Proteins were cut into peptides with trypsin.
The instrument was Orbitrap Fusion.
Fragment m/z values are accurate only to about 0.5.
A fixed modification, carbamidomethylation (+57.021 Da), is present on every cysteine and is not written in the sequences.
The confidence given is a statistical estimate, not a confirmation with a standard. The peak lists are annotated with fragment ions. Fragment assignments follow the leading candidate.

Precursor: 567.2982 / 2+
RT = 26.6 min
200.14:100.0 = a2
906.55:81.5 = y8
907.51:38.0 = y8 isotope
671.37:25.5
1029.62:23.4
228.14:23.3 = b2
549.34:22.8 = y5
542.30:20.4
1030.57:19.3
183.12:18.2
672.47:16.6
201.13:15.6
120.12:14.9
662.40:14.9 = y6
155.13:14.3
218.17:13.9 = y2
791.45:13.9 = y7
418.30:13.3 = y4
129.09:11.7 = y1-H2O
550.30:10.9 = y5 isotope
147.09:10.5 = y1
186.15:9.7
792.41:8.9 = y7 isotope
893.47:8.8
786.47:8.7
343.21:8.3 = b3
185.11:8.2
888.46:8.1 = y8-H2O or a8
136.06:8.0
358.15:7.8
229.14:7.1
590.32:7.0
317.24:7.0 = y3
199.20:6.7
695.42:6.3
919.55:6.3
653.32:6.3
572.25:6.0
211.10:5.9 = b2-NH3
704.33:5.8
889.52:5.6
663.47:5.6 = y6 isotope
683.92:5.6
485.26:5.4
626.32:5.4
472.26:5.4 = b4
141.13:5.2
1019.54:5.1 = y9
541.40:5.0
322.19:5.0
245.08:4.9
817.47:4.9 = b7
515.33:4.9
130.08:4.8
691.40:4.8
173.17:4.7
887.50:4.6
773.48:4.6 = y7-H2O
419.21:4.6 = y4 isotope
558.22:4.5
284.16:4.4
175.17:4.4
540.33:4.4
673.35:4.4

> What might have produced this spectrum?
NLDEIMTVAK (0.99)

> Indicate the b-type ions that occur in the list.
b2, b3, b4 and b7.

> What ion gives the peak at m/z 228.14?
m/z 228.14 is identified as b2, representing the first 2 residues (NL), charge 1+.

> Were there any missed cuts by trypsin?
No missed sites.